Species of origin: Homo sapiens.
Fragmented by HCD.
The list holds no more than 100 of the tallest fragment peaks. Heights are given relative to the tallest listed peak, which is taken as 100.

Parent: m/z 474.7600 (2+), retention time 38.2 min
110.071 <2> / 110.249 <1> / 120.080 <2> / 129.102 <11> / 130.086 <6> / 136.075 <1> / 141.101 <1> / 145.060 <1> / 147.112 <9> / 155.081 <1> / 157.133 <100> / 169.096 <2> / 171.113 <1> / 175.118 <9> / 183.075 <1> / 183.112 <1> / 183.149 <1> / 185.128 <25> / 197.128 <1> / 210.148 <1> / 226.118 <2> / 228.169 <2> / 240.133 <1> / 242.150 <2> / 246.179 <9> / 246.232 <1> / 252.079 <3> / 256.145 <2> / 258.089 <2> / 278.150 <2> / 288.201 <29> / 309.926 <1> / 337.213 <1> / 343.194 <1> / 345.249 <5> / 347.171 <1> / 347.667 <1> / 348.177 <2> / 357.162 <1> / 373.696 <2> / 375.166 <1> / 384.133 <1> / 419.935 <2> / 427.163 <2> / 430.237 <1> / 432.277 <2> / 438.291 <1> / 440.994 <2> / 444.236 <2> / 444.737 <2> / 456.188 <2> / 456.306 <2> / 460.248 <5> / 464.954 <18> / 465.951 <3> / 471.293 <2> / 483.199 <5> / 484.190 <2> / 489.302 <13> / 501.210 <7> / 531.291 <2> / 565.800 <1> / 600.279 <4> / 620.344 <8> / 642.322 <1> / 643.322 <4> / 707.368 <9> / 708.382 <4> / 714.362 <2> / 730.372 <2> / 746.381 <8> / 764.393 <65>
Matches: {"ALGSMGSVVK": 0.99}
Modified residues: none
Chemical formula: C40H73N11O13S
Calculated monoisotopic mass: 947.5110 Da
Matched intensity: 65%
Bonds covered: 8 of 9
Observed mass: 947.505 Da
Residues the ladder does not order: A1-L2
Marked peaks: 129.102: y1-H2O, 130.086: y1-NH3, 145.060: internal-GS, 147.112: y1, 157.133: a2, 171.113: internal-LG, 185.128: b2, 228.169: y2-H2O, 242.150: b3, 246.179: y2, 343.194: internal-GSVV, 345.249: y3, 373.696: y8-H2O²⁺, 375.166: internal-MGSV, 430.237: y9-H2O²⁺, 432.277: y4, 471.293: y5-H2O, 489.302: y5, 620.344: y6, 707.368: y7, 746.381: y8-H2O, 764.393: y8